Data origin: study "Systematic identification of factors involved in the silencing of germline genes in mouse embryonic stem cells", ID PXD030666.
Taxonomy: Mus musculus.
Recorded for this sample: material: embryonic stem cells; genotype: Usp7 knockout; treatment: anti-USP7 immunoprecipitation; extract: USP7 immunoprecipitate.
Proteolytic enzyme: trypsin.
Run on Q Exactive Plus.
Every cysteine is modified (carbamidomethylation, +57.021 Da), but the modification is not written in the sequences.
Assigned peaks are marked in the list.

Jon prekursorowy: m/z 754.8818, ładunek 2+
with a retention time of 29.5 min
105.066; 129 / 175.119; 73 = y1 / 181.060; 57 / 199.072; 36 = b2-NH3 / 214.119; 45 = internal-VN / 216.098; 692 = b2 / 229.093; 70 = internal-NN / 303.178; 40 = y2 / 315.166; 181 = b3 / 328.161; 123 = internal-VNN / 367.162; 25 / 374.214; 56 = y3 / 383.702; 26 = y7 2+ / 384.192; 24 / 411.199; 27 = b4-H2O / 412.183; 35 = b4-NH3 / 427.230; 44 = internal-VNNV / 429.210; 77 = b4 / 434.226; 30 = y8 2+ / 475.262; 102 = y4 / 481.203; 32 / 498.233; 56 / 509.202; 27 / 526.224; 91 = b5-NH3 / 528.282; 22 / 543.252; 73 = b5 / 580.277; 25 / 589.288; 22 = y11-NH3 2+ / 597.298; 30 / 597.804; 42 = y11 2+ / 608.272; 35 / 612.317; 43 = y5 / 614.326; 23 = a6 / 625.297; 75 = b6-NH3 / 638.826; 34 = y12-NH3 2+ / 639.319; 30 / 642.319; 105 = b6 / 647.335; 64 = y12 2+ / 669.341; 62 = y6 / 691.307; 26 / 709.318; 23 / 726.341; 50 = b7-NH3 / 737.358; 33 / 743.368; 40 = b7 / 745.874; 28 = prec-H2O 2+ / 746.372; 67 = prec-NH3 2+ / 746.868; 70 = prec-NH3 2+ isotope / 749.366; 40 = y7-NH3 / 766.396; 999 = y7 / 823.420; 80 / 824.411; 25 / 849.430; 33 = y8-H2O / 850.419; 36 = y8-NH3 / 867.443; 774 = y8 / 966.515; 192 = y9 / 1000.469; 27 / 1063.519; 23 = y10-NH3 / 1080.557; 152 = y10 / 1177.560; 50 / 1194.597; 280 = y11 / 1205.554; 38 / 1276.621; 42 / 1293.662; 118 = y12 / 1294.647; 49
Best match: SQVNNVTPGHTAQR
Match confidence: 0.99
Monoisotopic mass: 1507.7492 Da
Precursor error: -0.1 ppm
Matched intensity: 85%
Bonds covered: 12 of 13
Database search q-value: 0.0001
Protein's organism: Mus musculus
Residues whose order the peaks leave open: S1-Q2